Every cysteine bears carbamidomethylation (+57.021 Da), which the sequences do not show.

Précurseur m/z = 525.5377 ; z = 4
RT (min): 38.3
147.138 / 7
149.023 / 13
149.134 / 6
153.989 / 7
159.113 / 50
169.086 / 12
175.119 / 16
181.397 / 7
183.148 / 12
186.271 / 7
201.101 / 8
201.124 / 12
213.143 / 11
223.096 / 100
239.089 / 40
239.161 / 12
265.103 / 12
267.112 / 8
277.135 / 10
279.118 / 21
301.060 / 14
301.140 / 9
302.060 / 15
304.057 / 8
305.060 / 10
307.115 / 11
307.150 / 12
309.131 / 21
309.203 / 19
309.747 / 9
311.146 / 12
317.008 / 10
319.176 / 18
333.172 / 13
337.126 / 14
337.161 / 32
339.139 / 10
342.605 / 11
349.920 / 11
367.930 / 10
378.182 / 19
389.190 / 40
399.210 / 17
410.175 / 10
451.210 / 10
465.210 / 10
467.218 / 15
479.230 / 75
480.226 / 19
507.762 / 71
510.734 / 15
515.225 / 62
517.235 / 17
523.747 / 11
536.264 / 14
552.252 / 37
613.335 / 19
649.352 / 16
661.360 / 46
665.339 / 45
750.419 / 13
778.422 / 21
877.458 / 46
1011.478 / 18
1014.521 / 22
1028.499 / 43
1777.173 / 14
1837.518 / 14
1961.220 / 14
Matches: {"PGPHYLLPPIHEVIHSHR": "confident"}
Calculated monoisotopic mass: 2098.1225 Da
Mass error: -0.4 ppm
Backbone bonds with an ion: 10 of 17
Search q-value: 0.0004
Protein: Hyaluronan and proteoglycan link protein 2 (HAPLN2, Q9GZV7)
Precursor neutral mass: 2098.122 Da
Peptide ends: one end was not made by the enzyme
Residues whose order the peaks leave open: P1-H4, P8-I10, E12-V13, S16-H17
Labelled peaks: 175.119 (y1); 333.172 (b6^2); 389.190 (b4); 399.210 (y3); 507.762 (y8^2); 536.264 (y4); 552.252 (b5); 649.352 (y5); 661.360 (y11^2); 665.339 (b6); 778.422 (b7); 877.458 (y7); 1014.521 (y8)

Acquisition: Sampled organism(s): Homo sapiens. Conditions of this sample: material: brain-derived extracellular vesicles (prefrontal cortex, post-mortem); clinical group: Alzheimer's disease; extract: enriched-small extracellular vesicles; brain dissociation enzyme: papain. The protease used was trypsin. Acquired on Q Exactive with HCD.